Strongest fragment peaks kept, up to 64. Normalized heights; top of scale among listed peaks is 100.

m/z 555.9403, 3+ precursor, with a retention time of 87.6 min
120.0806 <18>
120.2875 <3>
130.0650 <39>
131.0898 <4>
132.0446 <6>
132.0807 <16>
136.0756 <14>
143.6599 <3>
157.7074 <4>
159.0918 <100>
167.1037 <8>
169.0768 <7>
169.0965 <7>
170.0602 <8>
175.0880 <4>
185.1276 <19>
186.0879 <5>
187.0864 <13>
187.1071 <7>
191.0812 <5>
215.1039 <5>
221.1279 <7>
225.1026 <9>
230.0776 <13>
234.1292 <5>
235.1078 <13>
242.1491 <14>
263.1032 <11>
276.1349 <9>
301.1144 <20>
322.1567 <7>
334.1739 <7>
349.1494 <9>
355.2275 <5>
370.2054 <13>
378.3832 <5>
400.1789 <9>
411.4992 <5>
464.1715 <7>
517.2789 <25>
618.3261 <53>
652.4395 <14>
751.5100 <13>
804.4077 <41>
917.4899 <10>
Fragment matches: 120.0806 (imm. F), 136.0756 (imm. Y), 159.0918 (imm. W), 185.1276 (y1), 186.0879 (int. NA), 187.1071 (a2), 215.1039 (b2), 230.0776 (int. DN), 235.1078 (int. AY), 242.1491 (y2), 276.1349 (int. FQ), 301.1144 (int. DNA), 349.1494 (int. NAY), 370.2054 (y3), 400.1789 (b4), 517.2789 (y4), 618.3261 (y5), 804.4077 (y6), 917.4899 (y7)
ID: VDNAYWLWTFQGR(+10) (prob. 0.99)
Modified residues: a heavy SILAC label on R13
Formula: C73[13C]6H106N16[15N]4O20
Calculated monoisotopic mass: 1664.7975 Da
Mass error: +0.9 ppm
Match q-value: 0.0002
Protein match: Eukaryotic translation initiation factor 3 subunit B (EIF3B, P55884)
Neutral mass: 1664.799 Da
Order not shown by the fragments: V1-D2, N3-A4, Y5-W6

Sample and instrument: Species of origin: Homo sapiens. Recorded for this sample: strain: HEK293; material: cells; extract: streptavidin pulldown; silac mix: light naive cells vs heavy SBP-tagged eIF4A1-expressing cells. Proteins were cut into peptides with trypsin. The mass spectrometer was Q Exactive.